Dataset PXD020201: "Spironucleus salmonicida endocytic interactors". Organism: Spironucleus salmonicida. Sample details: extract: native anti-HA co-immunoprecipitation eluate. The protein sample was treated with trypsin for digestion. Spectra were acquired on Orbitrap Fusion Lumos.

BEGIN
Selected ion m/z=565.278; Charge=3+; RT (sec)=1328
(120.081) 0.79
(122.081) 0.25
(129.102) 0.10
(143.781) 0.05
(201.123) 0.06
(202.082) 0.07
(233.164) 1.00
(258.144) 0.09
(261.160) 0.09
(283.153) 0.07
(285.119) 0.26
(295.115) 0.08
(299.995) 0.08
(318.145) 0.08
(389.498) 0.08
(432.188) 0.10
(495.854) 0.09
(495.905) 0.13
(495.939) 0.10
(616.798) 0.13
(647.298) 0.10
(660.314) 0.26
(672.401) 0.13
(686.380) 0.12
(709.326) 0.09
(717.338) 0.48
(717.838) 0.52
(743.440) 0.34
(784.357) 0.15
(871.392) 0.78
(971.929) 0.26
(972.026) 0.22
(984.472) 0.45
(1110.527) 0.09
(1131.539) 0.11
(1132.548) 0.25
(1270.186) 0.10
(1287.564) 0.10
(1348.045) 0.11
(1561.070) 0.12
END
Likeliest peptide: FINSTFISHQNEEK, firm
Modified residues: none
Chemical formula: C75H112N20O25
Calculated mass: 1692.8107 Da
Cleavages seen: 8 of 13
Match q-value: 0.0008
Protein match: Uncharacterized protein (SS50377_15207, V6LKM7)
Residues whose order the peaks leave open: F1-I2, Q10-K14
Ion assignments: 233.164 a2; 120.081 immonium F; 871.392 y7; 717.838 y12++ iso1; 717.338 y12++; 984.472 y8; 660.314 y11++; 784.357 y6; 616.798 y10++; 1131.539 y9; 647.298 y5; 129.102 y1-H2O; 261.160 b2; 258.144 y2-H2O; 202.082 int(NS); 201.123 int(IS)